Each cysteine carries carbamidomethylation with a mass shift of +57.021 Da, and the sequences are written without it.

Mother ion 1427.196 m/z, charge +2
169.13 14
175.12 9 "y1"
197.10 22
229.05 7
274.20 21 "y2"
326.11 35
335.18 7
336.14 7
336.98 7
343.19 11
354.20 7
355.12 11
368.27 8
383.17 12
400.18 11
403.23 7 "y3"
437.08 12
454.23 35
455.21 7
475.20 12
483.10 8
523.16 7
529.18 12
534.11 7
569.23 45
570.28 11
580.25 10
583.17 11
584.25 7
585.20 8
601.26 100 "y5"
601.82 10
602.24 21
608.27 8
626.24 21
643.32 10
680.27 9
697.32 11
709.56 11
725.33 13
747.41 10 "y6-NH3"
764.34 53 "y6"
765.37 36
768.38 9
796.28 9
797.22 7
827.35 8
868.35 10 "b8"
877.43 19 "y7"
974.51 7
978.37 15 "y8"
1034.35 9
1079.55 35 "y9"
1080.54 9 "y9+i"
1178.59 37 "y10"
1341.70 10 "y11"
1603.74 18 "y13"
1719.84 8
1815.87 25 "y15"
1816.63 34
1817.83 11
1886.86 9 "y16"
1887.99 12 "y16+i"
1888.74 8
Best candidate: LEPVEQDGVAPDDFYVTTIYPTEVR
Confidence in the match: 0.99
Not ruled out: none in contention
Monoisotopic mass: 2852.3756 Da
Cleavages seen: 14 of 24
Protein match: ornithine cyclodeaminase (Tery_4659, Q10VU6)
Position in protein: 367-391
Organism: Trichodesmium erythraeum
Measured neutral mass: 2852.377 Da
Residues the ladder does not order: L1-G8, P11-D12, D13-F14, P21-T22

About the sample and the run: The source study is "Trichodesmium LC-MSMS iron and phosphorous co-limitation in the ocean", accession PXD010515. The sample was sourced from Trichodesmium erythraeum IMS101. Sample details: strain: IMS101. Enzyme used for proteolysis: trypsin. Analysis was carried out on Orbitrap Fusion. Low-resolution MS/MS; allow 0.5 m/z on fragment masses.